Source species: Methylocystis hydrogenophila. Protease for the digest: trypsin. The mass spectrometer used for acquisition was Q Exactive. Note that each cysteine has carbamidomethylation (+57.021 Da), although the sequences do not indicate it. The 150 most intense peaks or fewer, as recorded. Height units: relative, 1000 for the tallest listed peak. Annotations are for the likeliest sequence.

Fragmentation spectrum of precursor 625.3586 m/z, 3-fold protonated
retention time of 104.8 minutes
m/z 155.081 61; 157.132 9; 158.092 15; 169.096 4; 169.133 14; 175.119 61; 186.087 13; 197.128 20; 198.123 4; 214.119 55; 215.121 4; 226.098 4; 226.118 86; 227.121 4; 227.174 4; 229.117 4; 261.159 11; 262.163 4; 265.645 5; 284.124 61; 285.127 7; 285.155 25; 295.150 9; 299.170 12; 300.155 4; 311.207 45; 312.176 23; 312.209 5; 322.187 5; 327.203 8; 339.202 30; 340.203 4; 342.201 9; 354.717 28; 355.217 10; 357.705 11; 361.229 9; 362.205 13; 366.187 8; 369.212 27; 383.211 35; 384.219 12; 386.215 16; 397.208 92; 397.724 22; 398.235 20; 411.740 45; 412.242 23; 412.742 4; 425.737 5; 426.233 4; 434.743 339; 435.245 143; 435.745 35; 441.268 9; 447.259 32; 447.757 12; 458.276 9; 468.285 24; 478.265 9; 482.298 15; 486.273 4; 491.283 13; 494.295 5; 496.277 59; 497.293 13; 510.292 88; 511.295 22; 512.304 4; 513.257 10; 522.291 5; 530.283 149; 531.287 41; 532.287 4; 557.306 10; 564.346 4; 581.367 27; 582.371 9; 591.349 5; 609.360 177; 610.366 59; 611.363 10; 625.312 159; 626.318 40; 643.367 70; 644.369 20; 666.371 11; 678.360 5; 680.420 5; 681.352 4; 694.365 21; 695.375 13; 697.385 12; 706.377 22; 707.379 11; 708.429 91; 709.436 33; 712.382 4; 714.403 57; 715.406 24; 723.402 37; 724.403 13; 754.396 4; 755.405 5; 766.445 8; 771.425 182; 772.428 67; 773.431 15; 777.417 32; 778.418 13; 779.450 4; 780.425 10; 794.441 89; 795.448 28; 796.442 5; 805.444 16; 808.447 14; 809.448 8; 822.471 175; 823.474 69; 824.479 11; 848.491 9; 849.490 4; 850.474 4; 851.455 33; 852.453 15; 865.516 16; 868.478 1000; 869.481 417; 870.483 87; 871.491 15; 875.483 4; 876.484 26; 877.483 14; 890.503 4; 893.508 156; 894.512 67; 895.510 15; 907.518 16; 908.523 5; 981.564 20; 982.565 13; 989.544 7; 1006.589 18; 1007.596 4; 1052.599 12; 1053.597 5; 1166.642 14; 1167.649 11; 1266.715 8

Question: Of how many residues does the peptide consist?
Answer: The peptide is 18 residues long.

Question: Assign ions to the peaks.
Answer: 155.081 (int. PG) | 158.092 (y1-NH3) | 169.096 (int. PA) | 169.133 (a2) | 175.119 (y1) | 186.087 (int. NA) | 197.128 (b2) | 214.119 (int. VN) | 215.121 (int. VN isotope) | 226.118 (int. PGA) | 227.121 (int. PGA isotope) | 227.174 (int. II) | 229.117 (int. DI) | 261.159 (int. IF) | 262.163 (int. IF isotope) | 265.645 (y4++) | 284.124 (int. PAD) | 285.127 (int. PAD isotope) | 285.155 (int. VNA) | 295.150 (y2-NH3) | 299.170 (int. NAL) | 300.155 (int. ADI) | 312.176 (y2) | 322.187 (y5++) | 327.203 (int. IVN) | 339.202 (int. ALPG) | 340.203 (int. ALPG isotope) | 342.201 (int. DII) | 357.705 (y6++) | 366.187 (y3-NH3) | 383.211 (y3) | 386.215 (y7++) | 397.208 (int. PADI) | 426.233 (y8-NH3++) | 434.743 (y8++) | 435.245 (y8++ isotope) | 435.745 (y8++ 2nd isotope) | 441.268 (int. DIIV) | 468.285 (a5) | 478.265 (b5-H2O) | 486.273 (int. PGAIF) | 491.283 (y9++) | 496.277 (b5) | 510.292 (int. PADII) | 511.295 (int. PADII isotope) | 513.257 (y4-NH3) | 530.283 (y4) | 531.287 (y4 isotope) | 532.287 (y4 2nd isotope) | 557.306 (int. PGAIFA) | 581.367 (a6) | 582.371 (a6 isotope) | 591.349 (b6-H2O) | 609.360 (b6) | 610.366 (b6 isotope) | 643.367 (y5) | 644.369 (y5 isotope) | 708.429 (b7) | 709.436 (b7 isotope) | 714.403 (y6) | 715.406 (y6 isotope) | 754.396 (y7-NH3) | 771.425 (y7) | 772.428 (y7 isotope) | 773.431 (y7 2nd isotope) | 805.444 (b8-NH3) | 822.471 (b8) | 823.474 (b8 isotope) | 824.479 (b8 2nd isotope) | 850.474 (b17++) | 851.455 (y8-NH3) | 852.453 (y8-NH3 isotope) | 865.516 (a9) | 868.478 (y8) | 869.481 (y8 isotope) | 870.483 (y8 2nd isotope) | 871.491 (y8 3rd isotope) | 876.484 (b9-NH3) | 877.483 (b9-NH3 isotope) | 893.508 (b9) | 894.512 (b9 isotope) | 895.510 (b9 2nd isotope) | 981.564 (y9) | 982.565 (y9 isotope) | 1006.589 (b10) | 1007.596 (b10 isotope) | 1052.599 (y10) | 1053.597 (y10 isotope) | 1166.642 (y11) | 1167.649 (y11 isotope)

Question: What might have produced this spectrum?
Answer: VPADIIVNALPGAIFAHR
Confidence: 95%
Also possible: PVADIIVNALPGAIFAHR (5%)
The order of two neighbouring residues is in doubt.

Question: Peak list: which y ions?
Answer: y1, y2, y3, y4, y5, y6, y7, y8, y9, y10 and y11.

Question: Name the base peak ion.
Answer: m/z 868.478 is due to y8, that is, the last 8 residues (PGAIFAHR), charge 1+.